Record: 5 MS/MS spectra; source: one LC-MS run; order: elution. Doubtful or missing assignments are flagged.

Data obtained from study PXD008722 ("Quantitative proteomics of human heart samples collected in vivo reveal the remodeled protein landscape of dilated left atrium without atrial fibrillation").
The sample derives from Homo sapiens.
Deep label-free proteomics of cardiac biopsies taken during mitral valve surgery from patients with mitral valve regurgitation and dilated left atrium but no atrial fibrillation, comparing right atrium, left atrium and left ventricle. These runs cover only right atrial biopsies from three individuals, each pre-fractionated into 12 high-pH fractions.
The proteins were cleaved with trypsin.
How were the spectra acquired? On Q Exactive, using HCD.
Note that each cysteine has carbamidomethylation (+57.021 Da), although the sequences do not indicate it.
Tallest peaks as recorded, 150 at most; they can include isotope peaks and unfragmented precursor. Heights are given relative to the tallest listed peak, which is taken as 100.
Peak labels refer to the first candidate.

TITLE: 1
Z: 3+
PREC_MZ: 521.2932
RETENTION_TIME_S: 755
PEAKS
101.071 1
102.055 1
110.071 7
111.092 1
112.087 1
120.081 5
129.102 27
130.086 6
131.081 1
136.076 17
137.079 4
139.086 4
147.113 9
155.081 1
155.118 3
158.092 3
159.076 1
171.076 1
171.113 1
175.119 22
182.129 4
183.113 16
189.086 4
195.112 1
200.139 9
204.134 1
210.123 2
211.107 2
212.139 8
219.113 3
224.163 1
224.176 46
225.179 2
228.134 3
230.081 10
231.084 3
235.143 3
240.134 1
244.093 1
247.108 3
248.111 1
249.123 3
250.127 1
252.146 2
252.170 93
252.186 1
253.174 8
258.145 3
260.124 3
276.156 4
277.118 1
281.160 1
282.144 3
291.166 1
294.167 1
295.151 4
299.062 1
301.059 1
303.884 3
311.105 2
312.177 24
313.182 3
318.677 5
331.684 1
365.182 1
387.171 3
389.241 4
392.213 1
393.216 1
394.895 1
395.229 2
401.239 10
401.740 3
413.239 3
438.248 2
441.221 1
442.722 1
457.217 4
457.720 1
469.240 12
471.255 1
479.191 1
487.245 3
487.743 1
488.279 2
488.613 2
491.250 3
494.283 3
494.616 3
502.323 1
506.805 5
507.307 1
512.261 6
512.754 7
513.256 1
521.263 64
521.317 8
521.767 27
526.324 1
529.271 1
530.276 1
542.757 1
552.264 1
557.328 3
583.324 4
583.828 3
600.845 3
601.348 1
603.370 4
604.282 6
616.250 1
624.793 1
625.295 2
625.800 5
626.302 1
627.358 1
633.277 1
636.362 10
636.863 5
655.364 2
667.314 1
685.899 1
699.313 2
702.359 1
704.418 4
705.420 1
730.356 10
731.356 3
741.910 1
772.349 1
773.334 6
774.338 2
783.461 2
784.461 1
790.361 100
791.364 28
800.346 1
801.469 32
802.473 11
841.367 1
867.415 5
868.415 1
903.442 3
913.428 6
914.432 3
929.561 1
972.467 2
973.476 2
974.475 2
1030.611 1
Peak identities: none
Call: none found

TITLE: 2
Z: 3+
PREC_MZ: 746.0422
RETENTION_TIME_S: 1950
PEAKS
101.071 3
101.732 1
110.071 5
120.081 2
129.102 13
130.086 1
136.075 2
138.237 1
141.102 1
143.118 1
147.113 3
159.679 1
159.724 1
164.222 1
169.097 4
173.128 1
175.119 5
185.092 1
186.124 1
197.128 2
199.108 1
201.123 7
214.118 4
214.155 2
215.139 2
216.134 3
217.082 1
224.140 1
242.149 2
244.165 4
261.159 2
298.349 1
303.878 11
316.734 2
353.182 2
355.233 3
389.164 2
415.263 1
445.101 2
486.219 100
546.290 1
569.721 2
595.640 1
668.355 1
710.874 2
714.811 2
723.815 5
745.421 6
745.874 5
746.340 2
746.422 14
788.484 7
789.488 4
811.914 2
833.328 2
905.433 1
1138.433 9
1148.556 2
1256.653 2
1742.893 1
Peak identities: none
Call: none found

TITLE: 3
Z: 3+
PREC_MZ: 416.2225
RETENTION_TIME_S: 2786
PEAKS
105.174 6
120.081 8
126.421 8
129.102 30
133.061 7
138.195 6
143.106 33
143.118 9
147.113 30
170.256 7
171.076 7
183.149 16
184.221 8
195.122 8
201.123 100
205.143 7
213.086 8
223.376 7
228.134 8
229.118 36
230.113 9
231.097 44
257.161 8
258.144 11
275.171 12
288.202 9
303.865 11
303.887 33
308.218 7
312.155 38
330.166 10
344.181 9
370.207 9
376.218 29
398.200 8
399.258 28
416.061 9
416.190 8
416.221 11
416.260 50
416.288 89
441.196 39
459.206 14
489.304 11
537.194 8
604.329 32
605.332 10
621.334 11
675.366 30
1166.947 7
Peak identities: none
Call: unknown

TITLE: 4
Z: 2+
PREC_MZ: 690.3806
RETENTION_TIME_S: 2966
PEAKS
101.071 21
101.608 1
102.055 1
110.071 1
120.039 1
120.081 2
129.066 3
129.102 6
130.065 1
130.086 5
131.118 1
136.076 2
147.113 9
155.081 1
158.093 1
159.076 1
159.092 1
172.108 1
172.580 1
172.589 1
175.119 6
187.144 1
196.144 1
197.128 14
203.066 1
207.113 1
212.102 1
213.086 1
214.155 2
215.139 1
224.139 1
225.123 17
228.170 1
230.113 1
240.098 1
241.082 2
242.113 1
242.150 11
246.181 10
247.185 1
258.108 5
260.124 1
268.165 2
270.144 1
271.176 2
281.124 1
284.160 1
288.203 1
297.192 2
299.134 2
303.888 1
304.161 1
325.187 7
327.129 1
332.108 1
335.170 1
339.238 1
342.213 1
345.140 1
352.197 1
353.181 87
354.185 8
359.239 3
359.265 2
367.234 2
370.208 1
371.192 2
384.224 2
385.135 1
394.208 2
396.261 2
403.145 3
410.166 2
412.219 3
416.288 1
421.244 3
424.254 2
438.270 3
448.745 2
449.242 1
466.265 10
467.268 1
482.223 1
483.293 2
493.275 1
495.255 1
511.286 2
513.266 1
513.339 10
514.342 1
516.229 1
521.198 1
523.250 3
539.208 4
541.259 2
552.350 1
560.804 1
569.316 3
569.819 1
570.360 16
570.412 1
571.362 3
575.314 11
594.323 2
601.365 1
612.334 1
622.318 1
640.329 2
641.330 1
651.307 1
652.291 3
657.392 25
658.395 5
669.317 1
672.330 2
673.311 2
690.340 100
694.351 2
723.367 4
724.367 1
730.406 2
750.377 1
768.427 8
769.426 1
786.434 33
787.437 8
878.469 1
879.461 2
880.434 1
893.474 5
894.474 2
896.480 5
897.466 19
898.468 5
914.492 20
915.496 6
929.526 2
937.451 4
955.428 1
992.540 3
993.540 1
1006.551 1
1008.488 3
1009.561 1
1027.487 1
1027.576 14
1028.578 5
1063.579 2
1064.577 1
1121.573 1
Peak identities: {"175.119": "y1 +R", "914.492": "y8", "1027.576": "y9 +L", "225.123": "b2 +[Gln->pyro-Glu]-QL", "353.181": "b3 +Q", "466.265": "b4 +L", "158.093": "y1-17", "896.480": "y8-18", "897.466": "y8-17", "448.745": "y8-18^2+", "1009.561": "y9-18", "569.316": "y10-18^2+", "207.113": "b2-18", "335.170": "b3-18", "197.128": "a2", "325.187": "a3", "438.270": "a4", "214.155": "internal LQ-28", "242.150": "internal LQ", "101.071": "Imm-Q", "102.055": "Imm-E", "354.185": "b3 13C", "449.242": "y8-18^2+ 13C", "467.268": "b4 13C", "569.819": "y10-18^2+ 13C", "898.468": "y8-17 13C", "915.496": "y8 13C", "1028.578": "y9 13C"}
Call: [Gln->pyro-Glu]-QLQLSEVPVLDR
Match confidence: 0.35

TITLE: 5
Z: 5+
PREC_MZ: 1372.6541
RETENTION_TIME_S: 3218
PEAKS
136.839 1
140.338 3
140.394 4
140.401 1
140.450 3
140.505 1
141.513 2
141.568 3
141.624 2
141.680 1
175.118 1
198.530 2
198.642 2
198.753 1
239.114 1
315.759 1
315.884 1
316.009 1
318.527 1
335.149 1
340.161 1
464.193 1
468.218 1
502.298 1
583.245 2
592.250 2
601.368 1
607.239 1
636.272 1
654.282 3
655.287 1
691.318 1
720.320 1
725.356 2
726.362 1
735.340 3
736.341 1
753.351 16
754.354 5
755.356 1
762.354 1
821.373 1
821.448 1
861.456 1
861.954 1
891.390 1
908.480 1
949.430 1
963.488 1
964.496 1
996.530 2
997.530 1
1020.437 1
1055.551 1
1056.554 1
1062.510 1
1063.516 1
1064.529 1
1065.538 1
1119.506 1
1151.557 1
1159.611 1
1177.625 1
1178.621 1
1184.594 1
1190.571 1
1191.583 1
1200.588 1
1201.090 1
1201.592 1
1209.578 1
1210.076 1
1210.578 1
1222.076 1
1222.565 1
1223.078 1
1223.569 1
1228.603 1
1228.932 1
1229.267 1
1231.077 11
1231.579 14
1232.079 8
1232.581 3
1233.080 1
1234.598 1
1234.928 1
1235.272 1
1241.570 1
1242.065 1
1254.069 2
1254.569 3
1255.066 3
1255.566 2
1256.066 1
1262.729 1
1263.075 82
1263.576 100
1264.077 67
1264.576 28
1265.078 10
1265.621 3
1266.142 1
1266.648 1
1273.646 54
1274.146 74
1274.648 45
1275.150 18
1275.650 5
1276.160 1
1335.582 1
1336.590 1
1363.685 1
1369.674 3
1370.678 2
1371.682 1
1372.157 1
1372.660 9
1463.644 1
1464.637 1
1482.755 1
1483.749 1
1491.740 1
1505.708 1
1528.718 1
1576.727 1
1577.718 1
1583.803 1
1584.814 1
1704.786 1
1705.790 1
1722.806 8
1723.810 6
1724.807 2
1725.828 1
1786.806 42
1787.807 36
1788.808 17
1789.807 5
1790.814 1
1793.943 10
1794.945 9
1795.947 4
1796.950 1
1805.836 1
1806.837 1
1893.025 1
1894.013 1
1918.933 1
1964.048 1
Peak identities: none
Call: no confident match